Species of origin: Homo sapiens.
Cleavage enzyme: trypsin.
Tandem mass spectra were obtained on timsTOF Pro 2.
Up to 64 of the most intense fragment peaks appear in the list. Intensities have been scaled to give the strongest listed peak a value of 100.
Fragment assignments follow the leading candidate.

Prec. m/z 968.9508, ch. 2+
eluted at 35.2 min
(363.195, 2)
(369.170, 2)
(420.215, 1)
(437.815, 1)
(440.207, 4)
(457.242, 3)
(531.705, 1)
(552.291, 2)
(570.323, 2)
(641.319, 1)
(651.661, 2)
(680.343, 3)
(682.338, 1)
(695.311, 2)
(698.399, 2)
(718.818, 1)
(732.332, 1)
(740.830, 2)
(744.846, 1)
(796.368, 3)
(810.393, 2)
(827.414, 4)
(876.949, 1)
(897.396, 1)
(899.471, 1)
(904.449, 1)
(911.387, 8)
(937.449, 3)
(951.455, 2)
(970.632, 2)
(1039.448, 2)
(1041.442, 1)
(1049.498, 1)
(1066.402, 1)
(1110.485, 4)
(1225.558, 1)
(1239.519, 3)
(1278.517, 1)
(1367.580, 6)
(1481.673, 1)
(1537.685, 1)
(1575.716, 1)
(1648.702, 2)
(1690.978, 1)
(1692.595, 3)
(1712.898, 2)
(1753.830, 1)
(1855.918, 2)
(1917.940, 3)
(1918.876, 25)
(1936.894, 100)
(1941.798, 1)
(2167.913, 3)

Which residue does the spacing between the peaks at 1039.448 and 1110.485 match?
A difference of 71.037 is observed; it matches alanine (A), residue mass 71.037.

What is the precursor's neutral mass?
By the relation M = (m/z − 1.00728) × 2, M is 1935.887 Da.

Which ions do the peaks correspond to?
363.195 (y3+ +TSR), 420.215 (y4+ +G), 695.311 (y6+ +M[Oxidation]Q), 796.368 (y7+ +T), 911.387 (y8+ +D), 1039.448 (y9+ +Q), 1110.485 (y10+ +A), 1239.519 (y11+ +E), 1367.580 (y12+ +Q), 740.830 (y13++ +L), 457.242 (b5+), 570.323 (b6+ +L), 827.414 (b8+ +QE), 732.332 (y13-NH3++), 369.170 (b4-NH3+), 440.207 (b5-NH3+), 810.393 (b8-NH3+), 1225.558 (b12-NH3+), 1936.894 (p+)

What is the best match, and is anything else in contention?
QGTVALQEAQDTM[Oxidation]QGTSR
Est. probability: 0.99

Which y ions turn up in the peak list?
y3, y4, y6, y7, y8, y9, y10, y11, y12 and y13.

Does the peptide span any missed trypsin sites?
No.

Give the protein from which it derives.
Laminin subunit beta-3 (LAMB3, Q13751), residues 989 to 1006.

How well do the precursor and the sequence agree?
The theoretical value, m/z 968.9551, yields a relative error of -4.4 ppm.